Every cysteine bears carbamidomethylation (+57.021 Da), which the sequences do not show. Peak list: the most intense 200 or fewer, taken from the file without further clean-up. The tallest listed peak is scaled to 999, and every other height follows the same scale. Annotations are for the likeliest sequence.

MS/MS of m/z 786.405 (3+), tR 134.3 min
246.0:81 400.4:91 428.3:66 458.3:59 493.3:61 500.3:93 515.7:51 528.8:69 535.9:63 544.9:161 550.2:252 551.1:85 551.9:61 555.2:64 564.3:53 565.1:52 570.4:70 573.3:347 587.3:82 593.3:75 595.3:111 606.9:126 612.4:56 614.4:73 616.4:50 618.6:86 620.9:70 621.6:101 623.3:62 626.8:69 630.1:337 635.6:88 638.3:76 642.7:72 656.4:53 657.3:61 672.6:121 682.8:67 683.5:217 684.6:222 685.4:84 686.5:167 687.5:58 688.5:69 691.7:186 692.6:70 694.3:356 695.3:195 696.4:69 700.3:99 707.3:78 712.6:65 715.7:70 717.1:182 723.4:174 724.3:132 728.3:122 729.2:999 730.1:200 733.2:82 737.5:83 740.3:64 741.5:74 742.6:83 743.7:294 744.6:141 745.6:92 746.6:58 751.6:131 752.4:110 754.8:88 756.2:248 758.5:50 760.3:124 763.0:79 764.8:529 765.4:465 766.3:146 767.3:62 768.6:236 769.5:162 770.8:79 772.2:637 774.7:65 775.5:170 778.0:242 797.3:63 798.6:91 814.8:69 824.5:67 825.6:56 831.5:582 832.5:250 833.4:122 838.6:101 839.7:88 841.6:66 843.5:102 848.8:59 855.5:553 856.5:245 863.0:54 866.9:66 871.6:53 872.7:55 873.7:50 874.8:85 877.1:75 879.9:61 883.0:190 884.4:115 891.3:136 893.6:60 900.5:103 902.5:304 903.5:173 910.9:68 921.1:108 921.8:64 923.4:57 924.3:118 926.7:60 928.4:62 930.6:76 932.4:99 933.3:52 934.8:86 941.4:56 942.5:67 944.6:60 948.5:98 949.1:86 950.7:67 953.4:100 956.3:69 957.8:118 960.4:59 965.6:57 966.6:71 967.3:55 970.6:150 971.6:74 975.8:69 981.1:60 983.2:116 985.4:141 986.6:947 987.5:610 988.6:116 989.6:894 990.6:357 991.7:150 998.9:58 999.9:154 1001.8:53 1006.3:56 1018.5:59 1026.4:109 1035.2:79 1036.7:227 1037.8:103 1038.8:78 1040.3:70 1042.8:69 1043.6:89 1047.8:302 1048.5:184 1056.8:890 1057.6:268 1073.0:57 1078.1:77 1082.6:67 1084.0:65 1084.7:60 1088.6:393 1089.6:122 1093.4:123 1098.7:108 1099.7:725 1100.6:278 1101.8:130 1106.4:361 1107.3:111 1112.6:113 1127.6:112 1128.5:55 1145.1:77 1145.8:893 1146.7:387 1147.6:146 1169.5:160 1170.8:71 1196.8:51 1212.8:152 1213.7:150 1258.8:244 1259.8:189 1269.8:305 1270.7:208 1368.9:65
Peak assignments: 593.3 is y5 | 694.3 is y6 +T | 831.5 is y7 +H | 902.5 is y8 +A | 989.6 is y9 +S | 1088.6 is y10 +V | 1145.8 is y11 +G | 573.3 is y11^2 | 630.1 is y12^2 +L | 686.5 is y13^2 +I | 965.6 is y19^2 | 1043.6 is y20^2 +R | 1093.4 is y21^2 +V | 729.2 is y21^3 | 428.3 is b3 +(carb)-EVR | 570.4 is b5 +AA | 683.5 is b6 +I | 855.5 is b8 +GD | 986.6 is b9 +M | 1099.7 is b10 +I | 1212.8 is b11 +L | 606.9 is b11^2 | 1269.8 is b12 +G | 635.6 is b12^2 | 1368.9 is b13 +V | 883.0 is b17^2 | 948.5 is b18^2 +M | 1056.8 is b20^2 +SE | 1106.4 is b21^2 +V | 1082.6 is b10-17 | 1047.8 is b20-18^2 | 695.3 is y6 13C | 856.5 is b8 13C | 903.5 is y8 13C | 987.5 is b9 13C | 990.6 is y9 13C | 1089.6 is y10 13C | 1100.6 is b10 13C | 1146.7 is y11 13C | 1270.7 is b12 13C
Call: (carb)-EVRAAIGDMILGVSAHTMSEVK (confidence 0.65)

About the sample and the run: Source species: Bacillus subtilis subsp. subtilis str. 168. Sample details: strain: 168 trp+; material: cells; extract: Lys-C digest; method: LTQ Orbitrap Elite, CID. Fragmentation mode: CID. Fragment masses are of low resolution, good to about 0.5 m/z.